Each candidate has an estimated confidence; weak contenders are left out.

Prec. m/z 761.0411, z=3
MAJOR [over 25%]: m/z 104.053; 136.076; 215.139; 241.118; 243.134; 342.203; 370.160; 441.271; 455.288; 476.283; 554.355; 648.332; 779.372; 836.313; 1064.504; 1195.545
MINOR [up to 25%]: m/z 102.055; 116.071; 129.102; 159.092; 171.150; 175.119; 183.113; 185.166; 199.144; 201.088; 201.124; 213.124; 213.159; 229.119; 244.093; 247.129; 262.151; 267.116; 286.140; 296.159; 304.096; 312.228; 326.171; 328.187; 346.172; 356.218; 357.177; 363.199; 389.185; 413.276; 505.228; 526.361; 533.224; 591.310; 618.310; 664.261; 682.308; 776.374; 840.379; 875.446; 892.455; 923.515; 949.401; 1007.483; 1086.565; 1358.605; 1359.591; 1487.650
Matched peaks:
102.06  E immonium
104.05  M immonium
136.08  Y immonium
171.15  int(VV-CO)
175.12  y1
185.17  int(VI-CO)
199.14  int(VV)
201.12  int(DI-CO)
213.12  int(PE[+14.0157]-CO)
213.16  int(VI)
215.14  a2
229.12  int(DI)
241.12  int(PE[+14.0157])
243.13  b2
262.15  y2
286.14  int(GDI)
296.16  y5²⁺
304.10  int(MGD)
312.23  int(VVI)
342.20  b3
346.17  y3-NH3
363.20  y3
370.16  int(PE[+14.0157]E)
413.28  a4
441.27  b4
455.29  int(E[+14.0157]VVI)
476.28  y4
526.36  a5
533.22  int(PE[+14.0157]EY)
554.36  b5
591.31  y5
648.33  y6
664.26  int(PE[+14.0157]EYM)
779.37  y7
892.46  y8
923.52  b8
1007.48  y9
1064.50  y10
1086.57  b9
1195.55  y11
1358.61  y12
1487.65  y13
Interpretation: VE[+14.0157]VVIPE[+14.0157]EYMGDIMGDITSR
Certainty: 70%
Alternatives: VE[+14.0157]VVIPEE[+14.0157]YMGDIMGDITSR - 15%
These differ only in where the modification sits.
Protein: Elongation factor G (fusA, P80868)
Position in protein: 606-625

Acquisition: Species sampled: Bacillus subtilis subsp. subtilis str. 168. Recorded for this sample: strain: 168. The protease used was trypsin. Measurements were performed with Q Exactive as the instrument.